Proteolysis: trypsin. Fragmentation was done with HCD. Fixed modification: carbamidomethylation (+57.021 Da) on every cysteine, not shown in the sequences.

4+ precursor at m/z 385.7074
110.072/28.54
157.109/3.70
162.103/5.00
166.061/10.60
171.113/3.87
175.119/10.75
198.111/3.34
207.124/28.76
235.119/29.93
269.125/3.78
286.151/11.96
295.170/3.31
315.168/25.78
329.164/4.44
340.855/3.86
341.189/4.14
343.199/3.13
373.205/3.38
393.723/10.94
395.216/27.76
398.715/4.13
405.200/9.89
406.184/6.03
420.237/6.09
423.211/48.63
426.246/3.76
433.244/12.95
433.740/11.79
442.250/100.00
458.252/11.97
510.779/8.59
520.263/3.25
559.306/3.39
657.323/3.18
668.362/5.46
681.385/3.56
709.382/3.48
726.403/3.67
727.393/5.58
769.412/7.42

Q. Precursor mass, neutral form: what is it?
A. 1538.800 Da, where the mass equals 4 times (m/z − 1.00728).

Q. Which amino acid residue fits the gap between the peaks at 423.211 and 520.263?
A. The peaks are 97.052 apart, matching proline (P) with residue mass 97.053.

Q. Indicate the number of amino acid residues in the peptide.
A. 12 residues long.

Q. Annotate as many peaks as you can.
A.
ion	m/z
y1 +R	175.119
y3 +PW	458.252
y5^2+ +AR	343.199
y6^2+ +T	393.723
y7^2+ +P	442.250
y7^3+	295.170
y8^2+ +H	510.779
y8^3+	340.855
y9^2+ +P	559.306
y9^3+	373.205
b2 +RE	286.151
b3 +H	423.211
b4 +P	520.263
b5 +H	657.323
b5^2+	329.164
y1-H2O	157.109
y5-NH3	668.362
y6-NH3	769.412
y7-H2O^2+	433.244
y7-NH3^2+	433.740
b2-NH3	269.125
b3-H2O	405.200
b3-NH3	406.184
a3	395.216
internal HP-CO	207.124
internal HP	235.119
internal PTAR	426.246
internal PTARPW	709.382
imm. H	110.072
y8^3+ isotope	341.189

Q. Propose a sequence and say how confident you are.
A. {"REHPHPTARPWR": "very strong"}

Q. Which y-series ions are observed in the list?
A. y1, y3, y5, y6, y7, y8 and y9.

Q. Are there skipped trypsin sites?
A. 1 left uncut: after R1.

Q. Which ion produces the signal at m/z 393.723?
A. At m/z 393.723: y6^2+, corresponding to the last 6 residues (TARPWR), charge 2+.